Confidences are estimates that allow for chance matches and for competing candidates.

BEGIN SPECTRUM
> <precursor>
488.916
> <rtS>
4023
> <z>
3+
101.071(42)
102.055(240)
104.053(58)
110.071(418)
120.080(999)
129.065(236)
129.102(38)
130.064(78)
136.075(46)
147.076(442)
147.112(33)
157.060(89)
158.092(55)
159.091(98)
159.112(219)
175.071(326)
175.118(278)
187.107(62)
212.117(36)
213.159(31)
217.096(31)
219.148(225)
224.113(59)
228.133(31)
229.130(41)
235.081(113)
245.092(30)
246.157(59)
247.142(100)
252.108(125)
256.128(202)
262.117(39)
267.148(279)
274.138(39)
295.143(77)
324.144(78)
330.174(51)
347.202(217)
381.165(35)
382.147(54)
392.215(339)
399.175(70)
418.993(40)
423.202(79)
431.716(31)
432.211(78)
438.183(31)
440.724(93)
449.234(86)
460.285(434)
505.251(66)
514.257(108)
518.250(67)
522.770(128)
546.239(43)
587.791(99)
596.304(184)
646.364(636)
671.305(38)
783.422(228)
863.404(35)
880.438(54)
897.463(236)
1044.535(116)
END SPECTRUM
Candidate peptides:
#1 SSVFFNHWLTAR (0.99)
Formula: C69H97N19O17
Calculated mass: 1463.7310 Da
Share of listed intensity explained: 82%
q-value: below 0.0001
From protein: DUF262 domain-containing protein (NITMOv2_3340, A0A0K2GFJ8)
Protein positions: 283-294
Species: Nitrospira moscoviensis
Stretches of unproven order: none
Identified fragments: {"immonium F": 120.080, "y5": 646.364, "a2": 147.076, "y4": 460.285, "immonium H": 110.071, "y6++": 392.215, "b2": 175.071, "internal FF-CO": 267.148, "y1": 175.118, "y7": 897.463, "y6": 783.422, "internal VF-CO": 219.148, "internal SV-CO": 159.112, "y3": 347.202, "b3-H2O": 256.128, "y9++": 596.304, "y8++": 522.770, "internal NH": 252.108, "y8": 1044.535, "y8-NH3++": 514.257, "internal VF": 247.142, "y9-NH3++": 587.791, "immonium W": 159.091, "y7-NH3++": 440.724, "b2-H2O": 157.060, "y7++": 449.234, "internal HW": 324.144, "internal FF": 295.143, "internal FNH": 399.175, "internal SV": 187.107, "y2": 246.157, "internal NH-CO": 224.113, "y1-NH3": 158.092, "y7-NH3": 880.438, "y3-NH3": 330.174, "y2-NH3": 229.130, "internal FN": 262.117, "b3": 274.138, "internal NHW": 438.183}

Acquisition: The sample was taken from Nitrospira moscoviensis. The sample: run type: fraction series; strain: M-1; genome: NZ_CP011801.1; material: cells; medium: NOB mineral salts medium with nitrite; setting: membrane bioreactor, steady state; extract: soluble protein fraction, high pH reversed-phase fractionated; fraction: high pH fraction 8. Enzyme: trypsin. Run on Q Exactive.